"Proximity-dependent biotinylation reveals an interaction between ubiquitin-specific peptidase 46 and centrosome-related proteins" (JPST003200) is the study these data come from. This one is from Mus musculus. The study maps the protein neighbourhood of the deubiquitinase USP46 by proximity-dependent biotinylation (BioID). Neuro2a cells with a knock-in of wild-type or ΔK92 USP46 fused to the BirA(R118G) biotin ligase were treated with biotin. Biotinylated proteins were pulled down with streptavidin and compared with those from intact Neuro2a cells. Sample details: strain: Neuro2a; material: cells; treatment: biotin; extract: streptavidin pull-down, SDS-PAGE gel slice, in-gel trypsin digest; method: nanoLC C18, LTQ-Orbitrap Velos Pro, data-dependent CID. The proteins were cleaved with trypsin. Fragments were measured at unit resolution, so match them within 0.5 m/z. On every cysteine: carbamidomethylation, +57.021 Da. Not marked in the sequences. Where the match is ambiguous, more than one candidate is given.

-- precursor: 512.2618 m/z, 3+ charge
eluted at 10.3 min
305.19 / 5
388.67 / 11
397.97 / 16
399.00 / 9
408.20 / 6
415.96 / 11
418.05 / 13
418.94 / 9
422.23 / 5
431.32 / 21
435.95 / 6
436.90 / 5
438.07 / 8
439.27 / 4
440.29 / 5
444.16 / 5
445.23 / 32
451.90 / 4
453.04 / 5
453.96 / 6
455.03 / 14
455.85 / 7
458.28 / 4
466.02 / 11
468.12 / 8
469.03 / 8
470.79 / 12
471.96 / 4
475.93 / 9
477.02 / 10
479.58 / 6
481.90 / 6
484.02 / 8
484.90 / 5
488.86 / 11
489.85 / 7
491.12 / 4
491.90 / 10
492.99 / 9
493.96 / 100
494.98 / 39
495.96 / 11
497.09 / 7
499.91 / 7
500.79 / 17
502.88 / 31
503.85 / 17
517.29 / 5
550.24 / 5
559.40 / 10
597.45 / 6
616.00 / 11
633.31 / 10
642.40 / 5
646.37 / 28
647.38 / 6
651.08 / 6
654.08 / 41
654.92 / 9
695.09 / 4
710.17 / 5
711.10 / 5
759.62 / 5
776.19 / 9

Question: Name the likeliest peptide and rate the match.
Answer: ARICCDLEVLASK - 99%

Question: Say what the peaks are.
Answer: 388.67 [b6(2+)], 418.05 [y4], 445.23 [b7(2+)], 517.29 [y5], 559.40 [b9(2+)], 616.00 [b10(2+)], 646.37 [y6], 647.38 [y6+i], 654.08 [y11(2+)], 776.19 [b6]